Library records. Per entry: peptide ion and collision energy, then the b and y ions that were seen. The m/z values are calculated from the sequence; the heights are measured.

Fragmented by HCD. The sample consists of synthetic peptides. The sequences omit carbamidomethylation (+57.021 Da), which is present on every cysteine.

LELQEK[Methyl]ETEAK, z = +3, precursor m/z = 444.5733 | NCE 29
> (147.113,13%) [y1]
> (218.150,28%) [y2]
> (243.134,20%) [b2]
> (347.193,1%) [y3]
> (360.200,1%) [y6²⁺]
> (424.722,3%) [y7²⁺]
> (448.240,3%) [y4]
> (488.751,14%) [y8²⁺]
> (545.293,100%) [y9²⁺]
> (577.283,2%) [y5]
> (609.814,81%) [y10²⁺]
> (719.393,4%) [y6]
> (848.436,8%) [y7]
> (976.495,3%) [y8]

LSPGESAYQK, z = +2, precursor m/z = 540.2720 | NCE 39
> (147.113,28%) [y1]
> (201.123,20%) [b2]
> (275.171,26%) [y2]
> (438.235,27%) [y3]
> (440.214,58%) [y8²⁺]
> (509.272,16%) [y4]
> (596.304,33%) [y5]
> (725.346,24%) [y6]
> (782.368,100%) [y7]
> (879.421,31%) [y8]
> (966.453,2%) [y9]

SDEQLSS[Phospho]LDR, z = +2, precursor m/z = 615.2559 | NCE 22
> (175.119,15%) [y1]
> (203.066,35%) [b2]
> (290.146,20%) [y2]
> (332.109,35%) [b3]
> (403.230,11%) [y3]
> (449.705,9%) [y7²⁺]
> (460.167,57%) [b4]
> (514.226,30%) [y8²⁺]
> (570.228,30%) [y4]
> (571.740,8%) [y9²⁺]
> (573.251,55%) [b5]
> (657.260,100%) [y5]
> (660.284,10%) [b6]
> (770.344,86%) [y6]
> (898.403,12%) [y7]
> (1027.446,11%) [y8]
> (1055.393,4%) [b9]